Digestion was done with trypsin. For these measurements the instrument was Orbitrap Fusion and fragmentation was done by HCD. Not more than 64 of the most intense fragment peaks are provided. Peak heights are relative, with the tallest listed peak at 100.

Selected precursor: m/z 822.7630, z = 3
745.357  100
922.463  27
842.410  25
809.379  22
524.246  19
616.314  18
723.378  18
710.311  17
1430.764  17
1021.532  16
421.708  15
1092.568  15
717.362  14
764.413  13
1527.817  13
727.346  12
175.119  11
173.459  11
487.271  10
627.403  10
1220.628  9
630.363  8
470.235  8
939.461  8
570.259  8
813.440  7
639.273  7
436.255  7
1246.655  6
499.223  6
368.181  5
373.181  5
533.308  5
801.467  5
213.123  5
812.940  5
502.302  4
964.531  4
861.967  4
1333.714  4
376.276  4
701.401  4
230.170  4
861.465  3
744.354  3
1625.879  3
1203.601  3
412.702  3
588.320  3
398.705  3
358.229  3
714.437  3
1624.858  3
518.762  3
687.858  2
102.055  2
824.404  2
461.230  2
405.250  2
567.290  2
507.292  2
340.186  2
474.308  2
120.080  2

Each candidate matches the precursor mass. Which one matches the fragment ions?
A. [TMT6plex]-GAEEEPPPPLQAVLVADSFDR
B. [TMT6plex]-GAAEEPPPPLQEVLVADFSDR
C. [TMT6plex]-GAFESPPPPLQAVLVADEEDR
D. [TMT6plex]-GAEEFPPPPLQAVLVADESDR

The answer is [TMT6plex]-GAEEEPPPPLQAVLVADSFDR, option A. How many b and y ions match? 23 for A, 8 for B, 2 for C and 4 for D.

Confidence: 0.99
Fragment annotation: {"Imm-E": 102.055, "Imm-F": 120.080, "y1": 175.119, "intact tag": 230.170, "b2": 358.229, "internal-PPPL": 405.250, "internal-PPLQ": 436.255, "b3": 487.271, "internal-PPPPL": 502.302, "internal-PPLQA": 507.292, "y4": 524.246, "internal-PPPLQ": 533.308, "a4": 588.320, "b4": 616.314, "internal-PPPPLQ": 630.363, "y5": 639.273, "y6": 710.311, "a5": 717.362, "b5-H2O": 727.346, "b5": 745.357, "y14^2": 764.413, "y7": 809.379, "y15^2": 812.940, "y15^2 13C": 813.440, "b6-H2O": 824.404, "b6": 842.410, "y16^2": 861.465, "y16^2 13C": 861.967, "y8": 922.463, "b7": 939.461, "y9": 1021.532, "y10": 1092.568, "y11-NH3": 1203.601, "y11": 1220.628, "b10": 1246.655, "y12": 1333.714, "y13": 1430.764, "y14": 1527.817, "y15": 1624.858}